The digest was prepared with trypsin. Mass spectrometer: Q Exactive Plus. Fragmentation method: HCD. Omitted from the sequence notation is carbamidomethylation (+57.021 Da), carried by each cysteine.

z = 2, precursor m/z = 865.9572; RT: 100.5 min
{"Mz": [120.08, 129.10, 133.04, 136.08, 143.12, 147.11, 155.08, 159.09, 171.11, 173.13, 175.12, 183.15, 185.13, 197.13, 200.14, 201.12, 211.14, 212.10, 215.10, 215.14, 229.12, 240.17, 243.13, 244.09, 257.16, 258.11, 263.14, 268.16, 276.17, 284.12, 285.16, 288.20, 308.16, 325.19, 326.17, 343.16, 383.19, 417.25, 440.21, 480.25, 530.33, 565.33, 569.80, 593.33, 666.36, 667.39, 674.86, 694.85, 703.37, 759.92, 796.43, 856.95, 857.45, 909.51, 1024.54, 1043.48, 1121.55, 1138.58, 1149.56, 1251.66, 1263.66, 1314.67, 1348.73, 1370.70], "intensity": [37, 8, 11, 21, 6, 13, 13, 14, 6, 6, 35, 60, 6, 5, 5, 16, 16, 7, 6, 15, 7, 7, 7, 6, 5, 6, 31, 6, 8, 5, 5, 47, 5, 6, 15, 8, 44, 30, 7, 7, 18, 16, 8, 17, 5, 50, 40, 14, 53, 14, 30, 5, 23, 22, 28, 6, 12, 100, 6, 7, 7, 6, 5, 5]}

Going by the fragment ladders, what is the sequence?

The neutral mass is 1729.900 Da for the 2+ precursor at m/z 865.9572.

We read the y series from the C-terminus, starting from water plus a proton (19.018):
y1 175.12: +156.10 = R
y2 288.20: +113.08 = L/I
y3 417.25: +129.05 = E
y4 530.33: +113.08 = L/I
y5 667.39: +137.06 = H
y6 796.43: +129.04 = E
y7 909.51: +113.08 = L/I
y8 1024.54: +115.03 = D
y9 1138.58: +114.04 = N
y10 1251.66: +113.08 = L/I
y11 1348.73: +97.07 = P
Delta (MH+ - last y): 382.18 = an unassigned stretch

Start at 1.007 (a proton) and follow the b series from the N-terminus:
b? 326.17: +325.16 = an unassigned stretch
b? 383.19: +57.02 = G
b? 480.25: +97.06 = P
b? 593.33: +113.08 = L/I
b? 1314.67: +721.34 = an unassigned stretch
Between the last b ion and the whole peptide (MH+ - H2O): 398.23 = an unassigned stretch

So far the sequence reads [gap 325.16]GPLNDLEHLELR, with masses in place of the unread parts. I and L are not distinguished.

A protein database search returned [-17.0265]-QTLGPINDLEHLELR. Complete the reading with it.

[-17.0265]-QTL accounts for the 325.16 gap (calc. 325.164).
The peptide's calculated mass is 1729.900 Da.

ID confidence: very strong
Assigned peaks: 143.12: int. LG-CO; 155.08: int. GP; 171.11: int. LG; 175.12: y(1); 183.15: int. PI-CO; 197.13: int. TL-H2O; 201.12: int. DL-CO; 211.14: int. PI; 215.14: int. TL; 229.12: int. DL; 243.13: int. LE; 268.16: int. LGP; 288.20: y(2); 308.16: b(3)-H2O; 325.19: int. PIN; 326.17: b(3); 343.16: int. IND; 383.19: b(4); 417.25: y(3); 480.25: b(5); 530.33: y(4); 565.33: a(6); 569.80: y(9)^2+; 593.33: b(6); 667.39: y(5); 674.86: y(11)^2+; 694.85: y(12)-NH3^2+; 703.37: y(12)^2+; 759.92: y(13)^2+; 796.43: y(6); 856.95: parent-H2O^2+; 857.45: parent-NH3^2+; 909.51: y(7); 1024.54: y(8); 1121.55: y(9)-NH3; 1138.58: y(9); 1251.66: y(10); 1314.67: b(12); 1348.73: y(11)